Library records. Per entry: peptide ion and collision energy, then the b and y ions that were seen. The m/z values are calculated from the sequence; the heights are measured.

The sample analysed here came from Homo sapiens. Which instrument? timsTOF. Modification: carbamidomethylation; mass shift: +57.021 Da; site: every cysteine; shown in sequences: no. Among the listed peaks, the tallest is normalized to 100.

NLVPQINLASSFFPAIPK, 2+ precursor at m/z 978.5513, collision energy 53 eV
244.166 34 y2
327.203 100 b3
357.250 45 y3
424.255 72 b4
428.287 42 y4
525.340 85 y5
779.441 34 b7
892.525 62 b8

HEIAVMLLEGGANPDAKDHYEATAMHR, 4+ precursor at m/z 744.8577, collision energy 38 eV
267.109 14 b2
275.653 18 b5²⁺
312.178 21 y2
341.173 24 b6²⁺
380.193 31 b3
397.715 40 b7²⁺
443.218 12 y3
451.230 23 b4
454.257 35 b8²⁺
489.727 13 y8²⁺
514.255 44 y4
518.778 18 b9²⁺
547.289 33 b10²⁺
550.298 52 b5
558.256 17 y9²⁺
611.318 31 b12²⁺
615.303 30 y5
615.770 18 y10²⁺
679.817 37 y11²⁺
681.339 100 b6
686.340 39 y6
715.336 26 y12²⁺
772.849 24 y13²⁺
794.423 51 b7
815.383 6 y7
821.376 38 y14²⁺
878.397 16 y15²⁺
907.507 11 b8
913.916 9 y16²⁺
942.426 16 y17²⁺
970.937 46 y18²⁺
978.446 11 y8
1035.458 18 y19²⁺
1036.550 17 b9
1092.000 18 y20²⁺
1115.505 16 y9
1148.542 17 y21²⁺
1150.593 10 b11
1221.630 6 b12
1230.532 28 y10
1358.627 14 y11
1544.691 16 y13

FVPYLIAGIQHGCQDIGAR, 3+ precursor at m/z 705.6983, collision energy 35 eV
303.178 5 y3
416.262 53 y4
507.233 62 y9²⁺
571.262 46 y10²⁺
656.315 40 y12²⁺
659.347 62 y6
691.833 100 y13²⁺
748.375 53 y14²⁺
804.917 55 y15²⁺
819.378 78 y7
876.399 36 y8
886.449 13 y16²⁺
934.975 58 y17²⁺
935.469 25 b17²⁺
1013.458 19 y9

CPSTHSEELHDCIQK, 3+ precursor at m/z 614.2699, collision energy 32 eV
275.171 20 y2
345.123 17 b3
400.690 33 y6²⁺
457.232 55 y7²⁺
464.677 53 b8²⁺
521.219 37 b9²⁺
548.286 13 y4
583.229 22 b5
586.274 22 y9²⁺
629.790 56 y10²⁺
647.262 49 b11²⁺
663.313 100 y5
698.320 22 y11²⁺
727.277 31 b12²⁺
748.844 52 y12²⁺
783.819 22 b13²⁺
792.360 28 y13²⁺
799.304 20 b7
800.372 20 y6
840.886 35 y14²⁺
847.849 15 b14²⁺
913.456 36 y7
928.346 28 b8
1041.431 10 b9
1042.499 26 y8
1171.541 12 y9
1258.573 11 y10
1293.516 18 b11

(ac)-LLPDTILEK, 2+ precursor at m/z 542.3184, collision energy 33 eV
276.155 30 y2
481.266 55 b4
502.324 26 y4
582.313 100 b5
603.371 54 y5
695.397 16 b6

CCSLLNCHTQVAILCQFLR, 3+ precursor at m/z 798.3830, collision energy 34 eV
321.069 35 b2
408.101 25 b3
435.271 45 y3
475.268 33 y7²⁺
510.787 51 y8²⁺
521.185 17 b4
560.321 25 y9²⁺
563.330 20 y4
573.728 29 b9²⁺
674.874 35 y11²⁺
687.292 53 b11²⁺
722.810 23 b12²⁺
723.361 100 y5
743.403 24 y12²⁺
748.312 39 b6
836.445 28 y6
880.440 23 y14²⁺
936.982 29 y15²⁺
949.529 10 y7
993.524 51 y16²⁺
1020.566 20 y8
1037.040 30 y17²⁺
1117.056 26 y18²⁺
1119.634 30 y9
1247.693 21 y10
1348.741 23 y11
1444.613 19 b12

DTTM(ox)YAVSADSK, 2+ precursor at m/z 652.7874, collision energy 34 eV
420.209 54 y4
507.241 92 y5
606.309 98 y6
628.228 100 b5
677.346 93 y7
840.410 76 y8
956.403 24 b9
987.445 81 y9
1071.430 73 b10

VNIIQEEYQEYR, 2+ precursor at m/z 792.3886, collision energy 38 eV
214.119 81 b2
327.203 71 b3
338.182 100 y2
440.287 31 b4
467.225 43 y3
568.345 17 b5
595.283 19 y4
758.347 55 y5
826.430 50 b7
887.389 46 y6
1016.432 26 y7
1144.491 34 y8
1257.575 17 y9
1370.659 17 y10
1409.658 52 b11

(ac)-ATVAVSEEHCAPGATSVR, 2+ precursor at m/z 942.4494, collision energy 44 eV
590.326 100 y6
687.378 61 y7
758.416 50 y8
829.394 55 b8
1126.483 34 b10
1197.521 52 b11
1294.573 57 b12

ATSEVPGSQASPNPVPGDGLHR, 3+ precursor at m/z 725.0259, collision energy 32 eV
376.196 44 y7²⁺
389.167 54 b4
474.257 46 y9²⁺
482.283 44 y4
488.235 32 b5
531.278 35 y10²⁺
579.804 45 y11²⁺
585.288 21 b6
597.310 29 y5
654.332 26 y6
729.341 26 b8
751.385 85 y7
843.421 100 y17²⁺
850.453 9 y8
857.400 24 b9
892.956 21 y18²⁺
928.437 21 b10
947.506 27 y9
957.477 43 y19²⁺
1000.993 43 y20²⁺
1015.469 28 b11
1061.549 17 y10
1158.601 31 y11
1226.565 39 b13
1245.633 25 y12
1422.686 13 b15

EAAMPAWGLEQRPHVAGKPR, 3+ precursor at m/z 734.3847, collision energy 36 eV
272.124 54 b3
403.165 33 b4
500.217 24 b5
509.307 6 y9²⁺
573.336 41 y10²⁺
637.857 58 y11²⁺
722.910 63 y13²⁺
757.334 32 b7
814.355 17 b8
815.950 75 y14²⁺
851.468 96 y15²⁺
861.505 15 y8
899.995 100 y16²⁺
965.515 32 y17²⁺
1001.034 46 y18²⁺

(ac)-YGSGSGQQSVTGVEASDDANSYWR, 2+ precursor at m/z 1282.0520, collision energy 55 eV
361.198 100 y2
611.294 60 y4
725.337 33 y5
796.374 33 y6
911.401 32 y7
1094.475 52 b11
1313.539 38 y11
1412.608 47 y12